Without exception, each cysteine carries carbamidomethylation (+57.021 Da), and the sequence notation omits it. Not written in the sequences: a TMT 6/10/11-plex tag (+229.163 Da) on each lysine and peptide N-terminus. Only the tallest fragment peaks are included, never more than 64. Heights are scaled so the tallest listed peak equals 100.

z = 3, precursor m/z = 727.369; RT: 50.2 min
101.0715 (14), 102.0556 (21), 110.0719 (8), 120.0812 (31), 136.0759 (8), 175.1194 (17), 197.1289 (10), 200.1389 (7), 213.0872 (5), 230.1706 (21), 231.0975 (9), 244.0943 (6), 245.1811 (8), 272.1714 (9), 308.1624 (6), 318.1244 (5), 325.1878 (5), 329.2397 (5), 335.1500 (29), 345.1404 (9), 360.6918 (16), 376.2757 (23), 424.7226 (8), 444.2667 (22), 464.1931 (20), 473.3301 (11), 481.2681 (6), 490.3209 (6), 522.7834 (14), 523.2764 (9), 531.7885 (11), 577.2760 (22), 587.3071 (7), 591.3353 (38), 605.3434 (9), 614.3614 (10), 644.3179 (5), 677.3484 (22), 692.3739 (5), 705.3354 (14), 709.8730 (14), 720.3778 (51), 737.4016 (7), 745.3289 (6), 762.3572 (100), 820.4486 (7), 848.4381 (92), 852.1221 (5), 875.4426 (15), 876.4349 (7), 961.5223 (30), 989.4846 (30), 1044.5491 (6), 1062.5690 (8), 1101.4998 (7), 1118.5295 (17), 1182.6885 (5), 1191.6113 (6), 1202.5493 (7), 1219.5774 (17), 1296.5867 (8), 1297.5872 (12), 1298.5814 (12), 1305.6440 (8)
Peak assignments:
Q immonium: 101.0715
E immonium: 102.0556
F immonium: 120.0812
y1: 175.1194
internal TE-H2O: 213.0872
tag ion: 230.1706
internal TE: 231.0975
internal EN: 244.0943
y2-NH3: 318.1244
b1: 329.2397
y2: 335.1500
internal TEN: 345.1404
b2: 444.2667
y3: 464.1931
y4: 577.2760
b3: 591.3353
y5: 705.3354
b4: 720.3778
y6-NH3: 745.3289
y6: 762.3572
b5: 848.4381
y7: 875.4426
b6: 961.5223
y8: 989.4846
b7-H2O: 1044.5491
b7: 1062.5690
y9-NH3: 1101.4998
y9: 1118.5295
b8: 1191.6113
y10-NH3: 1202.5493
y10: 1219.5774
b9: 1305.6440
Peptide call: VDFEQLTENLGQLECR (0.99)
Modifications: only the fixed ones | Formula: C90[13C]4H151N24[15N]O32S | Explained intensity: 70% | Taxon: Rattus norvegicus | Stretches of unproven order: none

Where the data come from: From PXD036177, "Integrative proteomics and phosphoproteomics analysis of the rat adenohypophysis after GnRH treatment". Origin (species): Rattus norvegicus. The sample: material: adenohypophysis; multiplexed conditions: negative control and GnRH (gonadorelin) treated. Protease used: trypsin. Measured on Q Exactive HF (HCD).